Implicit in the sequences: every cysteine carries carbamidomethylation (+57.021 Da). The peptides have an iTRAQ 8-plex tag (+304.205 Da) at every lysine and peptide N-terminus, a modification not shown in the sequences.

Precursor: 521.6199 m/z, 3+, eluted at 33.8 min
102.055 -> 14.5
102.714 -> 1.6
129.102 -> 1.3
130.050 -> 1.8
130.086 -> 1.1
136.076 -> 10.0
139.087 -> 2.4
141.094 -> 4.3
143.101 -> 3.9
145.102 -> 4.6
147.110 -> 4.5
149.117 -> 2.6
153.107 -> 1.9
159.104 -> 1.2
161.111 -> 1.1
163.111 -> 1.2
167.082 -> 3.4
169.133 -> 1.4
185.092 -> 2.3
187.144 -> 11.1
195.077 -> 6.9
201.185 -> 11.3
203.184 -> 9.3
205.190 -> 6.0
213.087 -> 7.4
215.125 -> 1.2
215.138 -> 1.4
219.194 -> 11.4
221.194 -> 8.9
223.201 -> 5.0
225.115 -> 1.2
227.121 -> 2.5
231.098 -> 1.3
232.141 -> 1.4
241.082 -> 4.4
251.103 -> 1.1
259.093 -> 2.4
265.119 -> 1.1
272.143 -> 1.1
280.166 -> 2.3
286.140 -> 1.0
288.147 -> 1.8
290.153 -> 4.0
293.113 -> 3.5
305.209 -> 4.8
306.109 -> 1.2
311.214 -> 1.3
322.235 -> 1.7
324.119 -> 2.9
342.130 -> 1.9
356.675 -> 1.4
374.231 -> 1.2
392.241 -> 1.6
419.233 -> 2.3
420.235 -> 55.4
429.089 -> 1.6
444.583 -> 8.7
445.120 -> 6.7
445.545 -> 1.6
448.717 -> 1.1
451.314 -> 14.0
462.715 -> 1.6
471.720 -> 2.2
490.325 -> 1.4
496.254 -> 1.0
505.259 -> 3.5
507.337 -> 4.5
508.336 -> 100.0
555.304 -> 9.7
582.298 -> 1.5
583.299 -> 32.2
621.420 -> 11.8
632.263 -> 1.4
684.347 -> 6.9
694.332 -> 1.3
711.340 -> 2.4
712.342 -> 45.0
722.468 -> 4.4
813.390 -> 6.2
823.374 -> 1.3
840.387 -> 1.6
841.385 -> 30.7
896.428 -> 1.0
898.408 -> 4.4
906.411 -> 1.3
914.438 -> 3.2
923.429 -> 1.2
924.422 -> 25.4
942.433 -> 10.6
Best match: DYEETIGK [high, 99%]
Formula: C55[13C]14H111N15[15N]2O23
Intensity explained: 71%
Backbone bonds with an ion: 7 of 7
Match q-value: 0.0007
From protein: Alpha-aminoadipic semialdehyde dehydrogenase (Aldh7a1, Q64057)
Residues: 87-94
Observed mass: 1561.838 Da
Order not fixed by the main ion series: none
What each peak is: 102.06 immonium E, 136.08 immonium Y, 187.14 TI-CO internal, 213.09 ET-H2O internal, 215.14 TI internal, 231.10 ET internal, 241.08 EE-H2O internal, 259.09 EE internal, 265.12 YE-CO internal, 293.11 YE internal, 305.21 intact tag, 311.21 y3^2, 392.24 a1, 420.24 b1, 451.31 y1, 490.33 y2-H2O, 508.34 y2, 555.30 a2, 583.30 b2, 621.42 y3, 684.35 a3, 694.33 b3-H2O, 712.34 b3, 722.47 y4, 813.39 a4, 823.37 b4-H2O, 841.39 b4, 914.44 a5, 924.42 b5-H2O, 942.43 b5

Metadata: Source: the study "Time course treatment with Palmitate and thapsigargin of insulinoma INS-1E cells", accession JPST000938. Material from Rattus rattus was analysed. Recorded for this sample: material: INS-1E insulinoma cells; strain: INS-1E. Digestion: trypsin. MS instrument: LTQ Orbitrap Velos | fragmentation: HCD.